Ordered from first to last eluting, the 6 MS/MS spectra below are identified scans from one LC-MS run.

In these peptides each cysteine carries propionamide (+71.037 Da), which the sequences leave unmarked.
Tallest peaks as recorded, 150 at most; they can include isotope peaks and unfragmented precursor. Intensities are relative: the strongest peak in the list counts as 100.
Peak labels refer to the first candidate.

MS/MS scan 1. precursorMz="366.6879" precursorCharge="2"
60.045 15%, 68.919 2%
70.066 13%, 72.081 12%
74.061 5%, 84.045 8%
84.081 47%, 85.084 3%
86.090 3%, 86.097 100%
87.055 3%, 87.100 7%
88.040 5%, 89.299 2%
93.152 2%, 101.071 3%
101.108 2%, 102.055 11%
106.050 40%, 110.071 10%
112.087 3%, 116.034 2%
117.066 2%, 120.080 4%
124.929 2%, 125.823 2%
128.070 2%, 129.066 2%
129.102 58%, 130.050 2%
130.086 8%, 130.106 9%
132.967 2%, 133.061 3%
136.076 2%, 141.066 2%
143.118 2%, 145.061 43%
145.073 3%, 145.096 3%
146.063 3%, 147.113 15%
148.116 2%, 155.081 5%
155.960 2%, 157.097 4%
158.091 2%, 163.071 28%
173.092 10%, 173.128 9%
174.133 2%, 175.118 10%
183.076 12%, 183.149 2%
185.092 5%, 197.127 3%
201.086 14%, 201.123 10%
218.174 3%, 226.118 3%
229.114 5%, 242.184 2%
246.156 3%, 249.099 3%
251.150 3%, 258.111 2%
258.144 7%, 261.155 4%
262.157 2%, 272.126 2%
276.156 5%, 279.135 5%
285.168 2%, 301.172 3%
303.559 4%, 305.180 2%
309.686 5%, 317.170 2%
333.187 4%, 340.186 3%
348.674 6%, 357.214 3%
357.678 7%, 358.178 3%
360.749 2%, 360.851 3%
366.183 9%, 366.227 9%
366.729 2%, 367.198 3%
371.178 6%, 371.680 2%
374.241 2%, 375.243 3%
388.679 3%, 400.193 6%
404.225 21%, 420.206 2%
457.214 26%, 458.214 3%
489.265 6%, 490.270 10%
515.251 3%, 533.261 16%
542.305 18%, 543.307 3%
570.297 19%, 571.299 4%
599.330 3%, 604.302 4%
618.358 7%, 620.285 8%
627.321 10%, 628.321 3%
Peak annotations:
  106.050 y1
  163.071 y2
  276.156 y3
  285.168 b2
  400.193 b3
  457.214 b4
  229.114 b4^2
  570.297 b5
  627.321 b6
  88.040 y1-H2O
  145.061 y2-H2O
  258.144 y3-H2O
  542.305 a5
  599.330 a6
  357.678 p-H2O^2
  60.045 immonium S
  84.045 immonium Q-NH3
  86.097 immonium L/I
  101.071 immonium Q
  112.087 immonium R-NH3
  87.100 immonium L/I M+1
  146.063 y2-H2O M+1
  358.178 p-H2O^2 M+1
  458.214 b4 M+1
  543.307 a5 M+1
  571.299 b5 M+1
  628.321 b6 M+1
Proposed peptide: RQDGLGS (confidence 90%)
Molecular formula: C28H49N11O12 | Bond coverage: 5 of 6 | Order taken from the database: R1-Q2

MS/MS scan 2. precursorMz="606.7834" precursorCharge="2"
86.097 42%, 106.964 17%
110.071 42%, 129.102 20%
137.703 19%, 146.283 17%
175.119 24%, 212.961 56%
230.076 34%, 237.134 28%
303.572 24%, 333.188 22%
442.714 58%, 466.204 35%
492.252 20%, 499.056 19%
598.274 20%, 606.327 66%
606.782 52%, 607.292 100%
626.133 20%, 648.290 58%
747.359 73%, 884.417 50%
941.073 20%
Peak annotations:
  175.119 y1
  333.188 y3
  648.290 y6
  747.359 y7
  884.417 y8
  442.714 y8^2
  492.252 y9^2
  230.076 b2
  466.204 b4
  598.274 p-NH3^2
  606.782 p^2
  237.134 int VH
  110.071 immonium H
Proposed peptide: NDVHVEADSAR (confidence 99%)
Molecular formula: C48H77N17O20 | Bond coverage: 6 of 10 | Order taken from the database: N1-D2, E6-D8, S9-A10

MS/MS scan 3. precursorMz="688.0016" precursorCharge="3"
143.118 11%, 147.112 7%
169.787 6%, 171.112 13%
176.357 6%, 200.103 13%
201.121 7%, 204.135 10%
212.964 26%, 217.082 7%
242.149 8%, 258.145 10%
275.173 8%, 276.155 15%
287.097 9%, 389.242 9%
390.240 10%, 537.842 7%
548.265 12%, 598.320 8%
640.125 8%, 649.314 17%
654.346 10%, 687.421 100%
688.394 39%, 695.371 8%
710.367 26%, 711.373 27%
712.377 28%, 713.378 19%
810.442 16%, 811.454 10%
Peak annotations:
  147.112 y1
  204.135 y2
  275.173 y3
  548.265 y6
  649.314 y7
  171.112 b2
  242.149 b3
  598.320 b6
  695.371 b7
  258.145 y3-NH3
  143.118 a2
Proposed peptide: AVAQVEPVTTSDSQTTDGAGK (confidence 90%)
Molecular formula: C84H140N24O36 | Bond coverage: 9 of 20 | Order taken from the database: A1-V2, Q4-E6, V8-Q14, T16-G18

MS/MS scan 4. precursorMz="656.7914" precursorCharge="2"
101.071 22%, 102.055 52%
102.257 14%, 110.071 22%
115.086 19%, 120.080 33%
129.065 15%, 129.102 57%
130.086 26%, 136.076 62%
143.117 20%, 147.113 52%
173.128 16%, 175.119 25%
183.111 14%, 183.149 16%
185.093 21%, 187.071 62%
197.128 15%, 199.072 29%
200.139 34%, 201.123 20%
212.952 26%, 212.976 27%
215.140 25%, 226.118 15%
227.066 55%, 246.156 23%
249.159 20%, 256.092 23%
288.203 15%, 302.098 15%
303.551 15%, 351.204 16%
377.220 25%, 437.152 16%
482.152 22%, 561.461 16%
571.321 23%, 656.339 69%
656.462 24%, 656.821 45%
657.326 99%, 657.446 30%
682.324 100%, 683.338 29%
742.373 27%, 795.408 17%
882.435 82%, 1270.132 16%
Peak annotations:
  147.113 y1
  377.220 y3
  682.324 y6
  795.408 y7
  882.435 y8
  302.098 b3
  129.102 y1-H2O
  130.086 y1-NH3
  227.066 b2-H2O
  102.055 a1
  437.152 int SSMM
Proposed peptide: EDGESISSMMVK (confidence 99%)
Molecular formula: C52H89N13O22S2 | Bond coverage: 6 of 11 | Order taken from the database: E1-G3, S7-M9, M10-V11

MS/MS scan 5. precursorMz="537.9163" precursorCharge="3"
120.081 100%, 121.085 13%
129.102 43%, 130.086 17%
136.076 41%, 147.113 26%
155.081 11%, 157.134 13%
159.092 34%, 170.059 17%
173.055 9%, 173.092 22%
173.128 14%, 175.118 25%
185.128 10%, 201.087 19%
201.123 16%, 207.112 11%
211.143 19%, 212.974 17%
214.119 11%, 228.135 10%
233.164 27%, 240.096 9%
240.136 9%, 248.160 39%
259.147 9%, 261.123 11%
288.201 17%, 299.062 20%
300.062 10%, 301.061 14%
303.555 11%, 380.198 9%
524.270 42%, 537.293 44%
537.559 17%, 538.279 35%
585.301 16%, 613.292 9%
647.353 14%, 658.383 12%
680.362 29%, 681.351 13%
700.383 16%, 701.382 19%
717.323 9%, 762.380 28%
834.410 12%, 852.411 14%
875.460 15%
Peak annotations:
  147.113 y1
  248.160 y2
  524.270 y4
  680.362 y6
  852.411 y8
  613.292 b5
  129.102 y1-H2O
  130.086 y1-NH3
  585.301 a5
  120.081 immonium F
  159.092 immonium W
  121.085 immonium F M+1
Proposed peptide: WPLSEM[Oxidation]GDGVFETK (confidence 90%)
Molecular formula: C72H106N16O24S | Bond coverage: 6 of 13 | Order taken from the database: W1-E5, G7-D8, G9-V10, F11-E12

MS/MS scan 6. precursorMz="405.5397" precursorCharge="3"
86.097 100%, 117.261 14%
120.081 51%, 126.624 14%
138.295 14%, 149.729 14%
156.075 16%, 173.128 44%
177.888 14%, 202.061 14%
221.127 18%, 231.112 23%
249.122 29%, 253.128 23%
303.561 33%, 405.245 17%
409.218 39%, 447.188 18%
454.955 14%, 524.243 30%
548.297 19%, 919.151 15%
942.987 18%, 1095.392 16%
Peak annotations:
  409.218 y3
  524.243 y4
  249.122 b2
  231.112 b2-H2O
  447.188 b4-H2O
  221.127 a2
  86.097 immonium L/I
  120.081 immonium F
Proposed peptide: TFESLLDFSR (confidence 90%)
Molecular formula: C55H83N13O18 | Bond coverage: 3 of 9 | Order taken from the database: T1-F2, E3-L6, F8-R10

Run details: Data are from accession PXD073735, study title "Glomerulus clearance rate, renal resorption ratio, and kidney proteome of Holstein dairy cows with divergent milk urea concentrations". The sample analysed here came from Bos taurus. Experimental condition: strain: German Holstein; material: kidney cortex and medulla; medium: total mixed ration, 15% crude protein. enzyme=trypsin. Recorded on Q Exactive HF.